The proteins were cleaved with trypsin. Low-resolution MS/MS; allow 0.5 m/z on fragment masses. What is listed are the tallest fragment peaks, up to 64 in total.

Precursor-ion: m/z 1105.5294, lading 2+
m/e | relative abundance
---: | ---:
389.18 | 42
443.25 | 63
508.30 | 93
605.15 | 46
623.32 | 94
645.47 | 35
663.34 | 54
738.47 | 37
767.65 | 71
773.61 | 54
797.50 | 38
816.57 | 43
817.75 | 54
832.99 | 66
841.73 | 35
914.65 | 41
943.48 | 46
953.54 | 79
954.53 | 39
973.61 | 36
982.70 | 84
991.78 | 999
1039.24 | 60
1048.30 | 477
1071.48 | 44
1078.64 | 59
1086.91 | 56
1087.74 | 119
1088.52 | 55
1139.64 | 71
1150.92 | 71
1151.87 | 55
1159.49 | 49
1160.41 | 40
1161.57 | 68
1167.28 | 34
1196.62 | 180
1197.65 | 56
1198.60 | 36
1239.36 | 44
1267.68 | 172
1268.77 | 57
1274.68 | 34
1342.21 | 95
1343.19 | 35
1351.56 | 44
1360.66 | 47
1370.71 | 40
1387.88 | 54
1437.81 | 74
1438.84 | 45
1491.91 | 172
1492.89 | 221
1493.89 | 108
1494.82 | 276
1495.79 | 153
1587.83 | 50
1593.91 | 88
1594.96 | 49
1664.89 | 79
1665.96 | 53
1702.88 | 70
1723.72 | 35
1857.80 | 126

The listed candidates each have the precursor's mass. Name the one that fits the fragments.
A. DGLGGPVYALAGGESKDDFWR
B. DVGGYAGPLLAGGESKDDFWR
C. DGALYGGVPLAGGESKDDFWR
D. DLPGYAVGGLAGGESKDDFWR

D, i.e. DLPGYAVGGLAGGESKDDFWR. Matched b and y ion counts: 12 for A, 13 for B, 13 for C and 21 for D.

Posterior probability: 0.99
Matched peaks: y3 = 508.30, y4 = 623.32, y5 = 738.47, b8 = 773.61, y15^2 = 797.50, y16^2 = 832.99, y17^2 = 914.65, b10 = 943.48, y7 = 953.54, y7+i = 954.53, y19-H2O^2 = 982.70, y19^2 = 991.78, y20^2 = 1048.30, y9 = 1139.64, y10 = 1196.62, y10+i = 1197.65, y11 = 1267.68, y11+i = 1268.77, y13 = 1437.81, y13+i = 1438.84, y14 = 1494.82, y14+i = 1495.79, b17 = 1587.83, y15 = 1593.91, y15+i = 1594.96, y16 = 1664.89, y16+i = 1665.96, b18 = 1702.88